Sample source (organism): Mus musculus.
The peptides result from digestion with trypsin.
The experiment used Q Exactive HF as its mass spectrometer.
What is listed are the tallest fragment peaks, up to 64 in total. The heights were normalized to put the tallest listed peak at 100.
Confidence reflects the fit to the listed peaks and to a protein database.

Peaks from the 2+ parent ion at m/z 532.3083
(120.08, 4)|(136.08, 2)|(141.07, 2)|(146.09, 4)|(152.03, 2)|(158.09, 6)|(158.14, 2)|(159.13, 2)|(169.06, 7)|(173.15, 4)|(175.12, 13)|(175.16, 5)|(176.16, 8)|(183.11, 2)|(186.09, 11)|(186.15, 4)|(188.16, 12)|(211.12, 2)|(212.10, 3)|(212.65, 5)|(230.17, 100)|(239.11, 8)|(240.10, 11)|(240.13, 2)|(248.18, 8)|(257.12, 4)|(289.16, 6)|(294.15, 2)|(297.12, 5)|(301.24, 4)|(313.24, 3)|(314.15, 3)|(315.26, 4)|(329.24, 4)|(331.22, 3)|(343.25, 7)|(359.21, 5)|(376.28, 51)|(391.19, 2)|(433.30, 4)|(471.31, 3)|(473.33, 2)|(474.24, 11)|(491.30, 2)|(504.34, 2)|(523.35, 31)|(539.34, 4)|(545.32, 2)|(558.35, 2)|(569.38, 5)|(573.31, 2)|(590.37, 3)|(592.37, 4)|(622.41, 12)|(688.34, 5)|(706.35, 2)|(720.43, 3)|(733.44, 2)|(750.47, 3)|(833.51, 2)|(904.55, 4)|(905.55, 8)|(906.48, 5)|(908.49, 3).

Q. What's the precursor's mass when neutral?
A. 1062.602 Da, calculated as (m/z − 1.00728) × 2.

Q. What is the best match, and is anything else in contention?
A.
  GQQQVFK(+229.16) - 98%

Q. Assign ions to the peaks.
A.
mz,ion
120.08,immonium F
158.09,a2
169.06,b2-NH3
186.09,b2
230.17,intact tag
297.12,b3-NH3
314.15,b3
376.28,y1
523.35,y2
622.41,y3
688.34,b6
733.44,y4-NH3
750.47,y4

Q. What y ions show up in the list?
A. y1, y2, y3 and y4.